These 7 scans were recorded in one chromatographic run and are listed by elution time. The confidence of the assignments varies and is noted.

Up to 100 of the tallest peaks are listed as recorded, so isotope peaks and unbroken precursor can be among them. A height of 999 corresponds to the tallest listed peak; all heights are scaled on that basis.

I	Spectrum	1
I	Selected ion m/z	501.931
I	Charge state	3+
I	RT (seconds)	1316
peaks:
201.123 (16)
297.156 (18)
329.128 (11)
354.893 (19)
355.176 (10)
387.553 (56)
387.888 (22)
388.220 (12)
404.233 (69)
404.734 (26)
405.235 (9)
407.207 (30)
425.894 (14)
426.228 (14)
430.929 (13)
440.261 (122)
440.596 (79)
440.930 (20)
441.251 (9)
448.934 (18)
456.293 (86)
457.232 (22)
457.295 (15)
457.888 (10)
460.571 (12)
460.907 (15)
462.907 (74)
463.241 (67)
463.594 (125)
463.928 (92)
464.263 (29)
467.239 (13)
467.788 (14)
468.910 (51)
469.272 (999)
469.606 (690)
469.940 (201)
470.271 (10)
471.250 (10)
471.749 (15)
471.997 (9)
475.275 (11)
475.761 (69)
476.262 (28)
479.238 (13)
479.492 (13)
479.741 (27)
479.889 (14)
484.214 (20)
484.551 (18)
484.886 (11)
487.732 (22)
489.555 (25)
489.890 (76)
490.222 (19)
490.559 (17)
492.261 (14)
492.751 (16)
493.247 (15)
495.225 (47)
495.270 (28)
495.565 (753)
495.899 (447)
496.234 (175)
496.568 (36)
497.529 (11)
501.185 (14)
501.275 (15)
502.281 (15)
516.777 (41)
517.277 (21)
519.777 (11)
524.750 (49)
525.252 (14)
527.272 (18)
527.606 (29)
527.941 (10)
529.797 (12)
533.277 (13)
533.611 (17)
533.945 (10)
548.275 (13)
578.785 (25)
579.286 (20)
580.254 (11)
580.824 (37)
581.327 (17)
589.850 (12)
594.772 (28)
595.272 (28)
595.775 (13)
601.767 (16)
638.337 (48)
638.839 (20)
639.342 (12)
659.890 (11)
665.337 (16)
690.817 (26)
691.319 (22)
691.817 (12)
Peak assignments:
y4: 456.293
y8²⁺: 516.777
y9²⁺: 580.824
y9³⁺: 387.553
y10²⁺: 638.337
y10³⁺: 425.894
b7²⁺: 441.251
b8²⁺: 524.750
b11²⁺: 665.337
y8-H3PO4²⁺: 467.788
b8-H3PO4²⁺: 475.761
a2: 201.123
prec-H3PO4³⁺: 469.272
y9³⁺ 13C: 387.888
y9³⁺ 13C2: 388.220
y10³⁺ 13C: 426.228
y4 13C: 457.295
prec-H3PO4³⁺ 13C: 469.606
prec-H3PO4³⁺ 13C2: 469.940
prec-H3PO4³⁺ 13C3: 470.271
b8-H3PO4²⁺ 13C: 476.262
y8²⁺ 13C: 517.277
b8²⁺ 13C: 525.252
y9²⁺ 13C: 581.327
y10²⁺ 13C: 638.839
y10²⁺ 13C2: 639.342
Peptide: DLDKPRRS[Phospho]PALR
Match confidence: 75%
Observed mass: 1502.771 Da

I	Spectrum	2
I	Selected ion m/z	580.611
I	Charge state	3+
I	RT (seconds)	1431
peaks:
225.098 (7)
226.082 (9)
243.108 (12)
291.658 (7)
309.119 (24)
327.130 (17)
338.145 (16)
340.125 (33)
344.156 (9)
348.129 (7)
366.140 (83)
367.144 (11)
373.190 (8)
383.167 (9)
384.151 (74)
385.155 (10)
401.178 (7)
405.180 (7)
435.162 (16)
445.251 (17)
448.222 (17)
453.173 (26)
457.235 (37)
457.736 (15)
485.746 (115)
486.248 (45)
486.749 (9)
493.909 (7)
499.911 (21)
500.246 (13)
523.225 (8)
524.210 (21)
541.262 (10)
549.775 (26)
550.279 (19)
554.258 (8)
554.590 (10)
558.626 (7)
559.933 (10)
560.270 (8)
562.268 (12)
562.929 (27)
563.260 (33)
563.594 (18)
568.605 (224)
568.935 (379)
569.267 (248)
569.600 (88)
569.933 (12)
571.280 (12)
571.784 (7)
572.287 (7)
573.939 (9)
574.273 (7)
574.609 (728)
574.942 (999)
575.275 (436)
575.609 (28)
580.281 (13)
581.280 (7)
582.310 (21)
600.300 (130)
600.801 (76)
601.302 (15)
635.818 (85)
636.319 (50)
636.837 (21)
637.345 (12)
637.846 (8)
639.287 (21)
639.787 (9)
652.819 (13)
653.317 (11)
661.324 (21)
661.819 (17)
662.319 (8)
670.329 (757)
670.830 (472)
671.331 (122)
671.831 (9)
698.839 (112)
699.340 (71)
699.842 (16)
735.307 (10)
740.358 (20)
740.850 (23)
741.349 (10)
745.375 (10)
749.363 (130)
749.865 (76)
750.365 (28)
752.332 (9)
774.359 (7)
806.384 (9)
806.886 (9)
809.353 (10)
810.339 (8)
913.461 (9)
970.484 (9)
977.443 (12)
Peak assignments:
y4: 445.251
y5: 582.310
y5²⁺: 291.658
y6: 745.375
y6²⁺: 373.190
y8: 913.461
y8²⁺: 457.235
y9: 970.484
y9²⁺: 485.746
y10²⁺: 549.775
y11²⁺: 600.300
y12²⁺: 635.818
y13²⁺: 670.329
y14²⁺: 698.839
y15²⁺: 749.363
y15³⁺: 499.911
y16²⁺: 806.384
b2: 243.108
b3: 344.156
b4: 401.178
y10-NH3²⁺: 541.262
y13-H2O²⁺: 661.324
y15-H2O²⁺: 740.358
y15-NH3²⁺: 740.850
b2-H2O: 225.098
b2-NH3: 226.082
b3-NH3: 327.130
b4-H2O: 383.167
b4-NH3: 384.151
b5-NH3: 453.173
b6-H2O: 523.225
b6-NH3: 524.210
b8-H2O: 752.332
b9-H2O: 809.353
b9-NH3: 810.339
b11-H2O: 977.443
b13-H2O²⁺: 639.287
b16-H2O²⁺: 774.359
prec-H2O³⁺: 574.609
prec-NH3³⁺: 574.942
b4-NH3 13C: 385.155
y8²⁺ 13C: 457.736
y9²⁺ 13C: 486.248
y9²⁺ 13C2: 486.749
y15³⁺ 13C: 500.246
y10²⁺ 13C: 550.279
prec-NH3³⁺ 13C: 575.275
prec-NH3³⁺ 13C2: 575.609
y11²⁺ 13C: 600.801
y11²⁺ 13C2: 601.302
y12²⁺ 13C: 636.319
b13-H2O²⁺ 13C: 639.787
y13-H2O²⁺ 13C: 661.819
y13-H2O²⁺ 13C2: 662.319
y13²⁺ 13C: 670.830
y13²⁺ 13C2: 671.331
y13²⁺ 13C3: 671.831
y14²⁺ 13C: 699.340
y14²⁺ 13C2: 699.842
y15-NH3²⁺ 13C: 741.349
y15²⁺ 13C: 749.865
y15²⁺ 13C2: 750.365
y16²⁺ 13C: 806.886
Peptide: QNTGS[Dehydrated]ATQGPAYHGVNR
Match confidence: 90%
Elemental formula: C72H110N26O25 | Cleavages seen: 12 of 16 | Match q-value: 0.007 | Observed mass: 1738.811 Da

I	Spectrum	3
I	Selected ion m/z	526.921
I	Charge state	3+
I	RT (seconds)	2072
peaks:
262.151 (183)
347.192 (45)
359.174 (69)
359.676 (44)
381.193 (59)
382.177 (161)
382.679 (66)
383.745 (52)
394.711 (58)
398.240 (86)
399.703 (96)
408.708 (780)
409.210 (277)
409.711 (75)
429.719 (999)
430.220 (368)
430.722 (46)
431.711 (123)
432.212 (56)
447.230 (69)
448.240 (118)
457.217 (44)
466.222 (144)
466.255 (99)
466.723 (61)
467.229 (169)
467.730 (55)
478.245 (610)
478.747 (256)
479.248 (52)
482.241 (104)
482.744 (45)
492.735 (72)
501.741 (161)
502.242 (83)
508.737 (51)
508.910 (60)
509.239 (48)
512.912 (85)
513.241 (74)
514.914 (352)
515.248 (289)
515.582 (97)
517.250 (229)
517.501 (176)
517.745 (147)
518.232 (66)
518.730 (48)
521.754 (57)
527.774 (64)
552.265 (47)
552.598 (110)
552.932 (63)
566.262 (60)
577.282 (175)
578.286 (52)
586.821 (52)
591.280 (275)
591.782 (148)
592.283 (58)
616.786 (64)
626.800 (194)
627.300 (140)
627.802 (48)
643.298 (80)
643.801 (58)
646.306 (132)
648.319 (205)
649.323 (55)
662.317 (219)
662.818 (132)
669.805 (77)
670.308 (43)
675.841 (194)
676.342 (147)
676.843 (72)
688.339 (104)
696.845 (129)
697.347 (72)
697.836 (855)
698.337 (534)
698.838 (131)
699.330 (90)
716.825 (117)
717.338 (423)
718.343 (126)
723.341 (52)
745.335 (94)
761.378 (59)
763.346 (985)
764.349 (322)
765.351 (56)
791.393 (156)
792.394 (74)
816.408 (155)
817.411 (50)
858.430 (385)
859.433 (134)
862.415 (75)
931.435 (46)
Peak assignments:
y3: 347.192
y4: 448.240
y5: 577.282
y6: 648.319
y7: 763.346
y7²⁺: 382.177
y8: 862.415
y8²⁺: 431.711
y9²⁺: 467.229
y13²⁺: 696.845
b6: 646.306
b7: 717.338
b7²⁺: 359.174
b8: 816.408
b8²⁺: 408.708
b9: 931.435
b9²⁺: 466.222
b10²⁺: 501.741
b11²⁺: 566.262
b12²⁺: 616.786
b14²⁺: 716.825
y7-H2O: 745.335
y13-NH3²⁺: 688.339
b7-H2O: 699.330
b8-H2O²⁺: 399.703
b9-H2O²⁺: 457.217
b10-H2O²⁺: 492.735
b13-H2O²⁺: 643.298
b7²⁺ 13C: 359.676
y7²⁺ 13C: 382.679
b8²⁺ 13C: 409.210
b8²⁺ 13C2: 409.711
y8²⁺ 13C: 432.212
b9²⁺ 13C: 466.723
y9²⁺ 13C: 467.730
b10²⁺ 13C: 502.242
y5 13C: 578.286
b13-H2O²⁺ 13C: 643.801
y6 13C: 649.323
y13²⁺ 13C: 697.347
b7 13C: 718.343
y7 13C: 764.349
y7 13C2: 765.351
b8 13C: 817.411
Peptide: GETT[Formyl]TKAVDAETAEK
Match confidence: 25%
Lower-ranked matches: GETTT[Formyl]KAVDAETAEK 25%; GETTTK[Formyl]AVDAETAEK 20%; GET[Formyl]TTKAVDAETAEK 20%
Observed mass: 1577.741 Da

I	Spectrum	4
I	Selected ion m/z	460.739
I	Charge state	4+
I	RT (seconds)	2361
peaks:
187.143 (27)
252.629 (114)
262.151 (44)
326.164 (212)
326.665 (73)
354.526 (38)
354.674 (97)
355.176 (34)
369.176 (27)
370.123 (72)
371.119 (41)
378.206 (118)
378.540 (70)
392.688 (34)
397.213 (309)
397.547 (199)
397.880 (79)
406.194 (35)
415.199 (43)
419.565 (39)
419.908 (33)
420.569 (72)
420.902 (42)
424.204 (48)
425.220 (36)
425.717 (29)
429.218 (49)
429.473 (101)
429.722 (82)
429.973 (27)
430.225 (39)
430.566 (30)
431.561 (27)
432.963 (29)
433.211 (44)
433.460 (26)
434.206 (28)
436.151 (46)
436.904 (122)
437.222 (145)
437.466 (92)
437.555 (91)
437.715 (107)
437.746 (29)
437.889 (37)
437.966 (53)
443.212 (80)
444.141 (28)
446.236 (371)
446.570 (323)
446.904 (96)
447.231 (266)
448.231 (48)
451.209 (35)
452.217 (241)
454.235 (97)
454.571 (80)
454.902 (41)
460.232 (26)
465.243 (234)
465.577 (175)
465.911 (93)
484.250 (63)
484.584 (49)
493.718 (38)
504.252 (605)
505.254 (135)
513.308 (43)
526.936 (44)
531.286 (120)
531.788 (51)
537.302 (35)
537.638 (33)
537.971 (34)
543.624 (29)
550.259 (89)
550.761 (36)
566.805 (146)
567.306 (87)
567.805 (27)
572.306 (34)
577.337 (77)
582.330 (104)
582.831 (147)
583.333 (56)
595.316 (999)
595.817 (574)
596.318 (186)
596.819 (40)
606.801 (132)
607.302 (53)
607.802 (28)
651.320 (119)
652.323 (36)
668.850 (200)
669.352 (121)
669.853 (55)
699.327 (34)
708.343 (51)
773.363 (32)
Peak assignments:
y2: 262.151
y4: 447.231
y5: 504.252
y5²⁺: 252.629
y6: 651.320
y6²⁺: 326.164
y7: 708.343
y7²⁺: 354.674
b10²⁺: 531.286
b10³⁺: 354.526
b11²⁺: 566.805
b11³⁺: 378.206
b12²⁺: 595.316
b12³⁺: 397.213
b13²⁺: 668.850
b13³⁺: 446.236
b14³⁺: 465.243
b15³⁺: 484.250
b16³⁺: 526.936
y4-H2O: 429.218
int(R[Dimethyl]GGM): 430.225
y6²⁺ 13C: 326.665
y7²⁺ 13C: 355.176
b11³⁺ 13C: 378.540
b12³⁺ 13C: 397.547
b12³⁺ 13C2: 397.880
b13³⁺ 13C: 446.570
b13³⁺ 13C2: 446.904
y4 13C: 448.231
b14³⁺ 13C: 465.577
b14³⁺ 13C2: 465.911
b15³⁺ 13C: 484.584
y5 13C: 505.254
b10²⁺ 13C: 531.788
b11²⁺ 13C: 567.306
b11²⁺ 13C2: 567.805
b12²⁺ 13C: 595.817
b12²⁺ 13C2: 596.318
b12²⁺ 13C3: 596.819
y6 13C: 652.323
b13²⁺ 13C: 669.352
b13²⁺ 13C2: 669.853
Peptide: GHVIPR[Dimethyl]GGMQAGFGGQSR
Match confidence: 35%
Observed mass: 1838.927 Da

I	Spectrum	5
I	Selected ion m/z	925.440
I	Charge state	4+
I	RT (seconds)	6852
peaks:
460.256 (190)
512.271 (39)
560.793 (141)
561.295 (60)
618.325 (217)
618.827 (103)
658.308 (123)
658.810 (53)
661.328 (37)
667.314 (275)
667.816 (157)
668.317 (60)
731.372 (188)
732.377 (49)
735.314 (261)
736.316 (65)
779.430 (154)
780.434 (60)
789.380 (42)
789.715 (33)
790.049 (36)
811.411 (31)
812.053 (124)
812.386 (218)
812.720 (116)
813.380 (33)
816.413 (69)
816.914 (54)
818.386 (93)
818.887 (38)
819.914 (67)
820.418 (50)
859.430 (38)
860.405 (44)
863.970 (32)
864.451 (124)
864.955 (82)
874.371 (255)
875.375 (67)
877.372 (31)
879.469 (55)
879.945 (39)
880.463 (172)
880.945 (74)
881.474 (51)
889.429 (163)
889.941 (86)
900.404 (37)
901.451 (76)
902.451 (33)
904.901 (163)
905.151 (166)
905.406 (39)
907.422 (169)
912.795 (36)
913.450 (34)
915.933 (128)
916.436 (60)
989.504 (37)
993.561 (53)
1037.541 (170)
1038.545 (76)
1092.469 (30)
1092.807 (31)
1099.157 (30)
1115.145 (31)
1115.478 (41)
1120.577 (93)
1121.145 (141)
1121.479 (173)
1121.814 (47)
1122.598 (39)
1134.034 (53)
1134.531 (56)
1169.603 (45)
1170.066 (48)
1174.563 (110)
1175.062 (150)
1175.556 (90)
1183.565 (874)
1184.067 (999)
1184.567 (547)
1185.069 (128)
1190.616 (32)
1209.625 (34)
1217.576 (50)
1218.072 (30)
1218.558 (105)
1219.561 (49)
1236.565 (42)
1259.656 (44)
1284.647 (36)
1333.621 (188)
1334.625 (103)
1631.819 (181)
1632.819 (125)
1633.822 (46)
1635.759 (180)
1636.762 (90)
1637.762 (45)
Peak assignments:
y9: 874.371
y13: 1236.565
y14: 1333.621
b7: 735.314
b15: 1635.759
y13-H2O: 1218.558
b7 13C: 736.316
y9 13C: 875.375
y13-H2O 13C: 1219.561
y14 13C: 1334.625
b15 13C: 1636.762
b15 13C2: 1637.762
Peptide: TAPNGMYPPPPQQQQPPPPADGVPPPPAPGPPASAT[Phospho]P
Match confidence: 80%
Lower-ranked matches: TAPNGMYPPPPQQQQPPPPADGVPPPPAPGPPAS[Phospho]ATP 10%
Observed mass: 3697.731 Da

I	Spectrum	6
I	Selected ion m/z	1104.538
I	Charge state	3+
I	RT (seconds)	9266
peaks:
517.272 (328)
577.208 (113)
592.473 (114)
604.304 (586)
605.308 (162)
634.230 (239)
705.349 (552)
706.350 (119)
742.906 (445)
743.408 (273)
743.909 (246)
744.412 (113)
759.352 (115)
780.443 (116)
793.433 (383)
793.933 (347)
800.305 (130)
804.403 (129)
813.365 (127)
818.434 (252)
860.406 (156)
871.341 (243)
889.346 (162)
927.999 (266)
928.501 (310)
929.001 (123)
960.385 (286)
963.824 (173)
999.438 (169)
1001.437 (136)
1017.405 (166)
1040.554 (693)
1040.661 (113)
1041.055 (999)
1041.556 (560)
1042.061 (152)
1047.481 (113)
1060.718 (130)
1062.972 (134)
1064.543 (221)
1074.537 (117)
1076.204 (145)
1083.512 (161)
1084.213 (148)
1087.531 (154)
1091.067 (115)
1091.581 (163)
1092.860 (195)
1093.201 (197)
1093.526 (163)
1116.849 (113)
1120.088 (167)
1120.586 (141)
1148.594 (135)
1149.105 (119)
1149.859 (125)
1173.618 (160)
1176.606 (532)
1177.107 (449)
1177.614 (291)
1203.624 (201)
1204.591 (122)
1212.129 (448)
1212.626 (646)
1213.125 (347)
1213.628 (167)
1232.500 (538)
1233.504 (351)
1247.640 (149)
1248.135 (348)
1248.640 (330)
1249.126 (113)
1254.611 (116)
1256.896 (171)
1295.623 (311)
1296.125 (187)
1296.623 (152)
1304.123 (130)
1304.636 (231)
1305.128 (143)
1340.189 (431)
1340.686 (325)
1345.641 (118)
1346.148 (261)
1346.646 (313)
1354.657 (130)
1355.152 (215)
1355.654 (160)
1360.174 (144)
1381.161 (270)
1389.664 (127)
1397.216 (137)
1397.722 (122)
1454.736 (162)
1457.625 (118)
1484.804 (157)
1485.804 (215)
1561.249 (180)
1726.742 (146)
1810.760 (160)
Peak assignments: no ion series assigned
Peptide: unknown
Observed mass: 3310.592 Da

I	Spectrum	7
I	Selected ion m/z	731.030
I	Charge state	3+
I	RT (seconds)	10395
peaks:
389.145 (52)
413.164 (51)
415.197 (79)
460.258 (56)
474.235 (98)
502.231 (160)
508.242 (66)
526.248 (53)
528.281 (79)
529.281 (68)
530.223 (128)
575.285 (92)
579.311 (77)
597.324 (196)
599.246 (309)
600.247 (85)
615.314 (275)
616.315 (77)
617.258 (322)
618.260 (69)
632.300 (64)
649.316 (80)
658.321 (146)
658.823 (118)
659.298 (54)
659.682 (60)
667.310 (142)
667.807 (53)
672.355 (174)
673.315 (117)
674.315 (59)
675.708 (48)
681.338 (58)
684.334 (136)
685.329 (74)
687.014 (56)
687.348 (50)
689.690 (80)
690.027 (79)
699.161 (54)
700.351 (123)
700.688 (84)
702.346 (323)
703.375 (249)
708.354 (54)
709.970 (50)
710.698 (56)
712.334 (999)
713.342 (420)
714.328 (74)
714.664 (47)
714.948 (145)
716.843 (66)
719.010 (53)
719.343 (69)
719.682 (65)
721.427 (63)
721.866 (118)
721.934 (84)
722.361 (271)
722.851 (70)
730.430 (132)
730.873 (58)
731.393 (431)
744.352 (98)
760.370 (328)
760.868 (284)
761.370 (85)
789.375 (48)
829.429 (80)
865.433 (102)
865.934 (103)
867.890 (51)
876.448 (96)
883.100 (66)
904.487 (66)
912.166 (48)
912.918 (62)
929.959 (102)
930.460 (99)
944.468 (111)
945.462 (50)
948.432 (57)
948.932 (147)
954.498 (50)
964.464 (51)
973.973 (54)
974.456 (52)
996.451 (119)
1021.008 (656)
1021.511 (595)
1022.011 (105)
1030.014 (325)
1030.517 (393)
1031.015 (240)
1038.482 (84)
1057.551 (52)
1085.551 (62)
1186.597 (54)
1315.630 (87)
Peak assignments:
y6: 672.355
y8: 876.448
b6: 673.315
b7: 744.352
b9: 944.468
b10: 1057.551
b11: 1186.597
b12: 1315.630
b6 13C: 674.315
Peptide: TTQQDVASLLEEFGPIESIN
Match confidence: 90%
Elemental formula: C95H151N23O36 | Cleavages seen: 7 of 19 | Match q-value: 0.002 | Observed mass: 2190.068 Da

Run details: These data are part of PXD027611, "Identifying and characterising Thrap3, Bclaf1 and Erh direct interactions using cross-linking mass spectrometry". The sample was sourced from Mus musculus. Conditions of this sample: strain: mouse embryonic stem cells; material: nuclear extract; treatment: DSSO cross-linking; extract: anti-ARID1A immunoprecipitation, high-pH reversed-phase fractionated. The proteins had been digested by trypsin. Data were collected with CID fragmentation on Orbitrap Fusion Lumos.